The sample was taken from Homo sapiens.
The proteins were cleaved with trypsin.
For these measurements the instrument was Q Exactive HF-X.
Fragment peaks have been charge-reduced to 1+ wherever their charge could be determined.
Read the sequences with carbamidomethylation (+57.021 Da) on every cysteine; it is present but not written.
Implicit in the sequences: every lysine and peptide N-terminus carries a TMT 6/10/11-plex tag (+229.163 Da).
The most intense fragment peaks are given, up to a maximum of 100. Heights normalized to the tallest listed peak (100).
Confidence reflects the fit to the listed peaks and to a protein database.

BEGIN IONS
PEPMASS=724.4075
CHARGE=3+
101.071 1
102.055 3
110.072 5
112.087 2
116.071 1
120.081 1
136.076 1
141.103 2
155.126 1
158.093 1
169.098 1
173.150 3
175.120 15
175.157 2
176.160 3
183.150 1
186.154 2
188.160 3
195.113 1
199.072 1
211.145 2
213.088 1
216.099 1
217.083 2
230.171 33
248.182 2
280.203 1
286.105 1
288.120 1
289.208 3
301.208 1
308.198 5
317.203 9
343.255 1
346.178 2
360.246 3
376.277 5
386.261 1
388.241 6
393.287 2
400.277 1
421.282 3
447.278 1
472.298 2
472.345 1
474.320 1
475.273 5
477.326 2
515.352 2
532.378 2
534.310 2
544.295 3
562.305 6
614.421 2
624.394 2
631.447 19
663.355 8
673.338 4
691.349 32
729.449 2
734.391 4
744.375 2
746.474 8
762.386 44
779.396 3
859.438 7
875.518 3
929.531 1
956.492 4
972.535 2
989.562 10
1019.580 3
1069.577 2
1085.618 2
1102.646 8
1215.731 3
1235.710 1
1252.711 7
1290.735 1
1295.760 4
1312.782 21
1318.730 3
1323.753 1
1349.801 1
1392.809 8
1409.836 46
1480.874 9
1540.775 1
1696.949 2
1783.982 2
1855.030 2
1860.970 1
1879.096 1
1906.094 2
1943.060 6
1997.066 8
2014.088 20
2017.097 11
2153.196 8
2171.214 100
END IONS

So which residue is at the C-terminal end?
R = arginine.

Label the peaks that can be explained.
175.120 [y_1 +R] | 532.378 [y_2 +K] | 631.447 [y_3 +V] | 746.474 [y_4 +D] | 875.518 [y_5 +E] | 989.562 [y_6 +N] | 1102.646 [y_7 +I] | 1215.731 [y_8 +L] | 1312.782 [y_9 +P] | 1409.836 [y_10 +P] | 1480.874 [y_11 +A] | 1696.949 [y_13 +SE] | 1783.982 [y_14 +S] | 1855.030 [y_15 +A] | 317.203 [b_1 +S] | 388.241 [b_2 +A] | 475.273 [b_3 +S] | 562.305 [b_4 +S] | 691.349 [b_5 +E] | 762.386 [b_6 +A] | 859.438 [b_7 +P] | 956.492 [b_8 +P] | 1069.577 [b_9 +L] | 1540.775 [b_13] | 158.093 [y_1-NH3] | 515.352 [y_2-NH3] | 614.421 [y_3-NH3] | 729.449 [y_4-NH3] | 972.535 [y_6-NH3] | 1085.618 [y_7-NH3] | 1295.760 [y_9-NH3] | 1392.809 [y_10-NH3] | 544.295 [b_4-H2O] | 673.338 [b_5-H2O] | 744.375 [b_6-H2O] | 289.208 [a_1] | 360.246 [a_2] | 447.278 [a_3] | 534.310 [a_4] | 663.355 [a_5] | 734.391 [a_6] | 2171.214 [precursor] | 141.103 [int AP-CO] | 169.098 [int AP] | 183.150 [int PL-CO] | 195.113 [int PP] | 199.072 [int SE-H2O] | 211.145 [int PL] | 217.083 [int SE] | 288.120 [int SEA] | 308.198 [int PPL] | 421.282 [int PPLI] | 102.055 [Imm-E] | 112.087 [Imm-R-NH3] | 230.171 [whole tag]

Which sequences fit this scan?
SASSEAPPLINEDVKR
Match probability: 99%

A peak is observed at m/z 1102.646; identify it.
m/z 1102.646: y_7, the last 7 residues (INEDVKR), charge 1+.

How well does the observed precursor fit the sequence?
We calculate m/z 724.4073, so the error is +0.3 ppm.

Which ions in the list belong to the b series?
b1, b2, b3, b4, b5, b6, b7, b8, b9 and b13.

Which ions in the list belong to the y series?
y1, y2, y3, y4, y5, y6, y7, y8, y9, y10, y11, y13, y14 and y15.